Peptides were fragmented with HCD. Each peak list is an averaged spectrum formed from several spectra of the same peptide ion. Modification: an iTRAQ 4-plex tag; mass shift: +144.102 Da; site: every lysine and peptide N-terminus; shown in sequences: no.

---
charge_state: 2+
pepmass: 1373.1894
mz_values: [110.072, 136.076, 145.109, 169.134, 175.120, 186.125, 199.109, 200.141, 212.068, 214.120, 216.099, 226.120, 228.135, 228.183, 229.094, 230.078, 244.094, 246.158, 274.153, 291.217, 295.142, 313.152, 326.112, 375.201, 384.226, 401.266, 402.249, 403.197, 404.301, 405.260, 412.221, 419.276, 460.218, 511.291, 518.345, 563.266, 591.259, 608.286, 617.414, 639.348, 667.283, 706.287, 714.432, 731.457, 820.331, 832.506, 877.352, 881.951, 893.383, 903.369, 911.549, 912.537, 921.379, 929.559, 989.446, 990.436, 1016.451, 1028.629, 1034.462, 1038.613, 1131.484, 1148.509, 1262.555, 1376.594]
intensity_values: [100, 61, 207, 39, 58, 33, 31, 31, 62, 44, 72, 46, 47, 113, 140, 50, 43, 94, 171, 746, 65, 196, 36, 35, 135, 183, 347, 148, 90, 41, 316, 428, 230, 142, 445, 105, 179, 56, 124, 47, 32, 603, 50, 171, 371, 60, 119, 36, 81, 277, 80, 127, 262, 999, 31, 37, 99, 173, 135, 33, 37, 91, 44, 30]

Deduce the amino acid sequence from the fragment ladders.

The precursor appears at m/z 1373.1894 with charge 2+; its neutral mass is 2744.364 Da.

Stepping through the y ions from the C-terminus, beginning from water plus a proton (19.018):
y1 291.217: +272.199 = K(+144.10)
y2 419.276: +128.059 = Q
y3 518.345: +99.069 = V
y4 617.414: +99.069 = V
y5 731.457: +114.043 = N
y6 832.506: +101.049 = T
y7 929.559: +97.053 = P
y8 1028.629: +99.070 = V
MH+ minus the last y ion: 1716.74 = a gap that this step does not resolve

b series read N-terminus first; origin at a proton (1.007):
b1 274.153: +273.146 = E with the terminal +144.10
b2 403.197: +129.044 = E
b3 460.218: +57.021 = G
b4 591.259: +131.041 = M
b5 706.287: +115.028 = D
b6 820.331: +114.044 = N
b7 921.379: +101.048 = T
b8 1034.462: +113.083 = L/I
b9 1148.509: +114.047 = N
b10 1262.555: +114.046 = N
b11 1376.594: +114.039 = N

b 1376.594 plus y 1028.629 differs from the neutral mass plus two protons by 341.16 = a gap that this step does not resolve

Result: EEGMDNTLNNN(341.16 Da)VPTNVVQK, incomplete where a mass is shown. Read L as L or I.

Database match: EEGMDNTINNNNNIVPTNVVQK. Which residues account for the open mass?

341.16 Da is NNI, whose residues add up to 341.170.
Its calculated mass is 2744.364 Da, and the precursor gives 2744.364.

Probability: 0.99
Ions assigned:
| m/z | ion |
|---|---|
| 291.217 | y1 |
| 419.276 | y2 |
| 518.345 | y3 |
| 617.414 | y4 |
| 731.457 | y5 |
| 832.506 | y6 |
| 929.559 | y7 |
| 1028.629 | y8 |
| 274.153 | b1 |
| 403.197 | b2 |
| 460.218 | b3 |
| 591.259 | b4 |
| 706.287 | b5 |
| 820.331 | b6 |
| 921.379 | b7 |
| 1034.462 | b8 |
| 1148.509 | b9 |
| 1262.555 | b10 |
| 1376.594 | b11 |
| 401.266 | y2-H2O |
| 402.249 | y2-NH3 |
| 714.432 | y5-NH3 |
| 911.549 | y7-H2O |
| 912.537 | y7-NH3 |
| 903.369 | b7-H2O |
| 1016.451 | b8-H2O |
| 1131.484 | b9-NH3 |
| 246.158 | a1 |
| 375.201 | a2 |
| 563.266 | a4 |
| 893.383 | a7 |
| 186.125 | int NV-CO |
| 199.109 | int PT |
| 200.141 | int IN-CO |
| 214.120 | int NV |
| 216.099 | int NT |
| 228.135 | int IN |
| 229.094 | int NN |
| 230.078 | int DN |
| 295.142 | int PTN-H2O |
| 313.152 | int PTN |
| 412.221 | int VPTN |
| 511.291 | int PTNVV |
| 639.348 | int PTNVVQ |
| 145.109 | cleaved tag |